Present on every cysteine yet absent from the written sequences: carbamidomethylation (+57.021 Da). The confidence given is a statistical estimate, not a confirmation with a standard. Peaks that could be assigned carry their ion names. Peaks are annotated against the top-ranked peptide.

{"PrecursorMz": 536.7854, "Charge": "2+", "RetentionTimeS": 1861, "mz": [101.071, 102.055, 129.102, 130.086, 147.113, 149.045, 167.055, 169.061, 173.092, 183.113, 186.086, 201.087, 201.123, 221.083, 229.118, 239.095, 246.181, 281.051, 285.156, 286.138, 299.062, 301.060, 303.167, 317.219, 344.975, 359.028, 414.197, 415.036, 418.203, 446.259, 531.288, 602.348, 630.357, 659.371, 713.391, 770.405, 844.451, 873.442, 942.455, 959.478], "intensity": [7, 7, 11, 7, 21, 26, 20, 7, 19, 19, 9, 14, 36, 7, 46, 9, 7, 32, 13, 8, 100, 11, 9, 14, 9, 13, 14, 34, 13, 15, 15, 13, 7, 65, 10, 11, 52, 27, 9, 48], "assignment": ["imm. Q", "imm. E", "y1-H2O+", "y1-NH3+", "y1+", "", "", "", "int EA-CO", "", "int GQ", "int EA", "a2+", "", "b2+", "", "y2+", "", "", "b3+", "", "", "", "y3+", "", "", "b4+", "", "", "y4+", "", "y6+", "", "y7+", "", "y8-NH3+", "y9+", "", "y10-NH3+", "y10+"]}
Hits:
* IDGQGGVEAVK [secure, 99%]
Mass error: +0.2 ppm
Intensity explained: 53%
Bond coverage: 9 of 10
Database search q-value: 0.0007
Observed mass: 1071.556 Da
Stretches of unproven order: G6-V7

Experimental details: The proteins had been digested by trypsin. MS instrument: Q Exactive HF | fragmentation: HCD.